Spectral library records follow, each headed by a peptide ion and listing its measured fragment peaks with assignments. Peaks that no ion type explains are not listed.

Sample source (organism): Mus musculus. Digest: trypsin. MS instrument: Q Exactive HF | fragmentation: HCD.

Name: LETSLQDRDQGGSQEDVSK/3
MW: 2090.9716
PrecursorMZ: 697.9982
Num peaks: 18
129.1026 108 y1-H2O
130.0867 83 y1-NH3
147.1128 200 y1
215.1392 692 a2
234.1452 248 y2
243.1337 559 b2
333.2132 118 y3
653.3079 97 y12 2+
710.8196 139 y13 2+
766.3398 79 y14-NH3 2+
774.8456 271 y14 2+
831.3879 220 y15 2+
874.9035 217 y16 2+
916.4229 110 y17-H2O 2+
916.9207 148 y17-NH3 2+
925.4304 999 y17 2+
980.9433 115 y18-H2O 2+
989.9543 201 y18 2+
Reliability: near certain, 99%